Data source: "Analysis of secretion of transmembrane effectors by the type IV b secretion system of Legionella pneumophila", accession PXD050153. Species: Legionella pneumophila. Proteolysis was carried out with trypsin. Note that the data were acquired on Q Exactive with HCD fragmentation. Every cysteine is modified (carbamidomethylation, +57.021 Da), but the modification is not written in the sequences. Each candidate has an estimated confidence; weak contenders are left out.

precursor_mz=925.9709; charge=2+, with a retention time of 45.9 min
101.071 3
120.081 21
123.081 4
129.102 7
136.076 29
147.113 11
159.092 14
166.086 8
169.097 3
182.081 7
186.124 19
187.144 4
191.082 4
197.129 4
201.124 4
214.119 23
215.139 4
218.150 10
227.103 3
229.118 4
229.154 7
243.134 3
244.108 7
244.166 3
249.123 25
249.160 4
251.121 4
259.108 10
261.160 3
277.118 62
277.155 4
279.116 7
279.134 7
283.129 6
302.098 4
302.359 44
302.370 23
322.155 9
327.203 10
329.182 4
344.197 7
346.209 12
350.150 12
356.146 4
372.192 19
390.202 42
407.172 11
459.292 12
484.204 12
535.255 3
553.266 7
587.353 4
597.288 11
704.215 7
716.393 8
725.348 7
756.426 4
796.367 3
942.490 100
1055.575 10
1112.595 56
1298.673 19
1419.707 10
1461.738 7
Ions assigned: 942.490 -> y8; 277.118 -> b2; 1112.595 -> y10; 390.202 -> b3; 136.076 -> immonium Y; 249.123 -> a2; 120.081 -> immonium F; 1298.673 -> y11; 372.192 -> b3-H2O; 159.092 -> immonium W; 346.209 -> y3; 459.292 -> y4; 484.204 -> int(PEEQ); 350.150 -> int(YW); 147.113 -> y1; 597.288 -> int(PEEQI); 407.172 -> int(YWG); 259.108 -> b2-H2O; 1055.575 -> y9; 218.150 -> y2; 322.155 -> int(YW-CO); 716.393 -> y6; 129.102 -> y1-H2O; 553.266 -> b4; 725.348 -> int(PEEQIQ); 244.108 -> int(WG); 1461.738 -> y12; 329.182 -> y3-NH3; 587.353 -> y5; 277.155 -> int(IY); 201.124 -> y2-NH3; 249.160 -> int(IY-CO); 356.146 -> int(PEE); 227.103 -> int(PE); 796.367 -> b6; 261.160 -> int(FI); 535.255 -> b4-H2O; 101.071 -> immonium Q
Proposed sequence: EFIYWGLPEEQIQAK - 99%
Chemical formula: C88H127N19O25
Monoisotopic mass: 1849.9251 Da
Cleavages seen: 12 of 14
Residues whose order the peaks leave open: E1-F2, P8-E9